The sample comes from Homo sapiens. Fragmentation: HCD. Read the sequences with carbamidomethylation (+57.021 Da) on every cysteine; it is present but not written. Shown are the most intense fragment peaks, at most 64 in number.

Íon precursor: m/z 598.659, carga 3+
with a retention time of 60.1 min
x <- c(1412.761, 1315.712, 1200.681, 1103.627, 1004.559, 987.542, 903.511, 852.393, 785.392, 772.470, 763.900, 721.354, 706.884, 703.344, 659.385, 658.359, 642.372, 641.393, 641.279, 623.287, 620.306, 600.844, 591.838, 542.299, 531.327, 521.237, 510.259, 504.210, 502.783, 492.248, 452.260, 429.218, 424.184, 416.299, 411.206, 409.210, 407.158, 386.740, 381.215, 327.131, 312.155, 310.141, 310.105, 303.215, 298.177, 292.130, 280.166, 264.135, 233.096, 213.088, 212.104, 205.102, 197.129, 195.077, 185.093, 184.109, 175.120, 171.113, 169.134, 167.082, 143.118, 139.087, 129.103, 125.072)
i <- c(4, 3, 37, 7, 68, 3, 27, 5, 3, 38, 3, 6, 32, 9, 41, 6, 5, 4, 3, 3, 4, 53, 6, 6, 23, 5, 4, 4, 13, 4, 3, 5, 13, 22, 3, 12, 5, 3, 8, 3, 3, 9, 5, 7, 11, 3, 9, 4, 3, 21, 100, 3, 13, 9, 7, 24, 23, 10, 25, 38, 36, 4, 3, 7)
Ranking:
1. AVPNPDPVTMLQDIKR 99%
Formula: C78H132N22O24S; Monoisotopic mass: 1792.9506 Da; Bonds covered: 14 of 15; Protein match: Rac GTPase-activating protein 1 (RACGAP1, Q9H0H5); Residues: 508-523; Species: Homo sapiens; Neutral mass: 1792.955 Da; Order not shown by the fragments: A1-V2
Assignments: y1 = 175.120 | y2 = 303.215 | y3 = 416.299 | y4 = 531.327 | y5 = 659.385 | y6 = 772.470 | y6(2+) = 386.740 | y7 = 903.511 | y7(2+) = 452.260 | y8 = 1004.559 | y8(2+) = 502.783 | y9 = 1103.627 | y10 = 1200.681 | y10(2+) = 600.844 | y11 = 1315.712 | y11(2+) = 658.359 | y12 = 1412.761 | y12(2+) = 706.884 | y13(2+) = 763.900 | b2 = 171.113 | y10-H2O(2+) = 591.838 | a2 = 143.118 | int(VP-CO) = 169.134 | int(PN-CO) = 184.109 | int(PD-CO) = 185.093 | int(VP) = 197.129 | int(TM-CO) = 205.102 | int(PN) = 212.104 | int(PD) = 213.088 | int(TM) = 233.096 | int(PVT-H2O) = 280.166 | int(PVT) = 298.177 | int(PDP) = 310.141 | int(DPV) = 312.155 | int(NPD) = 327.131 | int(PDPV) = 409.210 | int(PNPD) = 424.184 | int(PVTM) = 429.218 | int(PDPVT) = 510.259 | int(PNPDP) = 521.237 | int(PVTML) = 542.299 | int(PNPDPV) = 620.306